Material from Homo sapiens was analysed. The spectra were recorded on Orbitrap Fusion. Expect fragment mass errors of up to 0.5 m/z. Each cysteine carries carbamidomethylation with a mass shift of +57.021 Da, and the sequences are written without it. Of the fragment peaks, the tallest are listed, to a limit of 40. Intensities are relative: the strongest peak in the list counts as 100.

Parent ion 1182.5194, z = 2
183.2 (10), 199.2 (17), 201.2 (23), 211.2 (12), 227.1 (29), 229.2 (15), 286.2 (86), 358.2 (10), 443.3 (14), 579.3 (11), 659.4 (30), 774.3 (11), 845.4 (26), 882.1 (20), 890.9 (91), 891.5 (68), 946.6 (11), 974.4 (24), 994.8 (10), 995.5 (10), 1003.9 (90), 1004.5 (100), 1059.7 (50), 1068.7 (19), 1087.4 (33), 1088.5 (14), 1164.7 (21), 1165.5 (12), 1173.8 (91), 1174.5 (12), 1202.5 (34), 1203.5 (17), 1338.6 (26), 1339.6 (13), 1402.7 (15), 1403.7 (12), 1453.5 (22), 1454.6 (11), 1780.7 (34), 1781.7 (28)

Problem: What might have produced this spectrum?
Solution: EVEPEPTEDK[Label:13C(6)15N(2)]DLEADEEDTR[Label:13C(6)15N(4)] 99%

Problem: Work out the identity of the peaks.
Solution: 201.2 = a2, 211.2 = b2-H2O, 229.2 = b2, 286.2 = y2, 358.2 = b3, 659.4 = y5, 774.3 = y6, 845.4 = y7, 882.1 = y15-H2O++, 890.9 = y15++, 946.6 = y16-H2O++, 974.4 = y8, 1003.9 = y17++, 1059.7 = y18-H2O++, 1068.7 = y18++, 1087.4 = y9, 1088.5 = y9 13C, 1173.8 = p-H2O++, 1202.5 = y10, 1203.5 = y10 13C, 1338.6 = y11, 1339.6 = y11 13C, 1453.5 = y12, 1454.6 = y12 13C, 1780.7 = y15, 1781.7 = y15 13C

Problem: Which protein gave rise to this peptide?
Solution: Eukaryotic translation initiation factor 2 subunit 2 (EIF2S2, P20042), residues 43 to 62.